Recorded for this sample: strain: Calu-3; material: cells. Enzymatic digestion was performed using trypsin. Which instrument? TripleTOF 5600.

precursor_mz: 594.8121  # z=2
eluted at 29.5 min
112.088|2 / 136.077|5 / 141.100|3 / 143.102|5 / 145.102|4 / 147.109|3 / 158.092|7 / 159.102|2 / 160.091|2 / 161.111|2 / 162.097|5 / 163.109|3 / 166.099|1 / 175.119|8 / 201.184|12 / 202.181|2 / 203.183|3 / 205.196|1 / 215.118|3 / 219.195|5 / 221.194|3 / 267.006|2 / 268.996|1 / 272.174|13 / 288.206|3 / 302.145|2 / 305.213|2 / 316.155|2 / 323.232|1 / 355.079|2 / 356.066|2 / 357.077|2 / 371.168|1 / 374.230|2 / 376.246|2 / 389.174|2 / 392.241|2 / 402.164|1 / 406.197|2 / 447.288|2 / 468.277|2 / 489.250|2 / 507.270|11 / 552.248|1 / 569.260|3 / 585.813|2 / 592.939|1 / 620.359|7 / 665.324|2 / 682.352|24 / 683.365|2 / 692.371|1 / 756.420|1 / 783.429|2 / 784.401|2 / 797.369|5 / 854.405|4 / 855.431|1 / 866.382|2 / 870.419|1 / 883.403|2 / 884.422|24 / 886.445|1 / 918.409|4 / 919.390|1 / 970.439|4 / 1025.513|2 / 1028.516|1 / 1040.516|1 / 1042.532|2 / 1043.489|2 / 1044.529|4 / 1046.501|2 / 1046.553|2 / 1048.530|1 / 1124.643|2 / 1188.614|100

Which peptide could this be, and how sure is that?
1. (itraq8)-SDLYSSGR | 99%

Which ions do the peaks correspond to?
* 112.088 = Imm-R-NH3
* 136.077 = Imm-Y
* 158.092 = y1-NH3
* 175.119 = y1
* 215.118 = y2-NH3
* 302.145 = y3-NH3
* 305.213 = tag ion
* 389.174 = y4-NH3
* 392.241 = b1
* 406.197 = y4
* 507.270 = b2
* 552.248 = y5-NH3
* 569.260 = y5
* 585.813 = parent-H2O++
* 620.359 = b3
* 665.324 = y6-NH3
* 682.352 = y6
* 783.429 = b4
* 797.369 = y7
* 1188.614 = parent

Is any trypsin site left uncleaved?
It has none.

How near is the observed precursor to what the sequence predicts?
Calculation gives m/z 594.8117, hence an error of +0.6 ppm.